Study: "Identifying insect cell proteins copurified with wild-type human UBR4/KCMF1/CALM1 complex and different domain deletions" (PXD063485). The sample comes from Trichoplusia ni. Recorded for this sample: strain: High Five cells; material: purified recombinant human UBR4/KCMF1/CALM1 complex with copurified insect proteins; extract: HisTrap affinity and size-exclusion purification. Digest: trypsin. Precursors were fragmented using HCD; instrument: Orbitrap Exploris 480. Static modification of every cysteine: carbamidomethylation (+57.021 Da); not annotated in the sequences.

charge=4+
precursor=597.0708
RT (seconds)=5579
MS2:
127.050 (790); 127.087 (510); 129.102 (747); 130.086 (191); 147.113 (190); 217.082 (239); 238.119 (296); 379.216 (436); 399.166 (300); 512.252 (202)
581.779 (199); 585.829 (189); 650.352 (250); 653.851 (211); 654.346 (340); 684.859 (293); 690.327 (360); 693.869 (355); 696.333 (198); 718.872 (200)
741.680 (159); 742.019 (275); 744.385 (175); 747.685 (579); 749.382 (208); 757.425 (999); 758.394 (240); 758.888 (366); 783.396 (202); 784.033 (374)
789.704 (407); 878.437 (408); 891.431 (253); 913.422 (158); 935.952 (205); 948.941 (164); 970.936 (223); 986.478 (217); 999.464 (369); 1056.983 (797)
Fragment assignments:
- y1, 147.11
- y6, 757.43
- y6²⁺, 379.22
- b10²⁺, 585.83
- b11²⁺, 650.35
- b12²⁺, 693.87
- b13²⁺, 758.39
- y1-H2O, 129.10
- y1-NH3, 130.09
- b12-H2O²⁺, 684.86
- b13-H2O²⁺, 749.38
- internal-PDW, 399.17
- internal-LPDW, 512.25
What it could be:
1. KVETQSRLIDESELPDWLVK [0.90]
Modified residues: none | Molecular formula: C106H173N27O35 | Calculated mass: 2384.2587 Da | Error: -1.9 ppm | Intensity explained: 35% | Cleavages seen: 6 of 19 | From protein: ATP-dependent helicase brm (LOC113492515, A0A7E5VBY5) | Position in protein: 1395-1414 | Taxon: Trichoplusia ni | Order not shown by the fragments: K1-D10, P15-V19